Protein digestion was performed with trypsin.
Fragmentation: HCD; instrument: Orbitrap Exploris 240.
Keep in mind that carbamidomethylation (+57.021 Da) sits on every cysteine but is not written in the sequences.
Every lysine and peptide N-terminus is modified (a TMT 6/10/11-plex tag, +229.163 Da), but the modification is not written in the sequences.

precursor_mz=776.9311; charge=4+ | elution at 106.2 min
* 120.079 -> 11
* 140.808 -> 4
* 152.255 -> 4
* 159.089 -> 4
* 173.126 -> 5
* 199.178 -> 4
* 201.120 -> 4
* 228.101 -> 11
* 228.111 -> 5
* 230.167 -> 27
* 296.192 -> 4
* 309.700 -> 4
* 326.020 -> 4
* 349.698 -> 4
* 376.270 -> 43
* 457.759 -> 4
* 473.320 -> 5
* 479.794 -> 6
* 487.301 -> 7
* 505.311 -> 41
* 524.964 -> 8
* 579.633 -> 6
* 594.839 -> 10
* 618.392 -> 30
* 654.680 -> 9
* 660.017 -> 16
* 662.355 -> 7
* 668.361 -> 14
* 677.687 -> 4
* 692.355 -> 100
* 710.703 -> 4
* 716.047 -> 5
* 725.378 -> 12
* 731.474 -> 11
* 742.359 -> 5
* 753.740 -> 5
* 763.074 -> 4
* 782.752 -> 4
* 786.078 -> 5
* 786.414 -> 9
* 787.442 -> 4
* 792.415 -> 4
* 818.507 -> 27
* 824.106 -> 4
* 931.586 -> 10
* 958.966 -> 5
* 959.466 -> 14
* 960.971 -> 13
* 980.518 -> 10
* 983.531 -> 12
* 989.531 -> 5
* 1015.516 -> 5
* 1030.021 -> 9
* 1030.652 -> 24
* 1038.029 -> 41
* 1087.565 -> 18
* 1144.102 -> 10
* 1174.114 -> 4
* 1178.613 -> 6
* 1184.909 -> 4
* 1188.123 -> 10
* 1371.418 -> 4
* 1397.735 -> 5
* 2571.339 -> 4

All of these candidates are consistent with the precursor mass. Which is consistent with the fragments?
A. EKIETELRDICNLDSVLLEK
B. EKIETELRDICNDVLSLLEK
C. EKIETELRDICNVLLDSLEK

The peptide is EKIETELRDICNDVLSLLEK (B). Number of matched b and y ions: 9 for A, 18 for B and 8 for C.

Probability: 0.99
Peak annotations: {"b_13+++": 692.355, "y_1": 376.270, "y_2": 505.311, "b_13++": 1038.029, "y_3": 618.392, "whole tag": 230.167, "y_5": 818.507, "y_7": 1030.652, "b_14++": 1087.565, "b_14+++": 725.378, "y_4": 731.474, "b_15++": 1144.102, "y_6": 931.586, "b_6++": 594.839, "b_12++": 980.518, "b_9+++": 524.964, "y_2-H2O": 487.301, "b_16-H2O++": 1178.613, "b_4++": 479.794, "internal LS-CO": 173.126, "b_15+++": 763.074, "internal LS": 201.120, "y_3++": 309.700}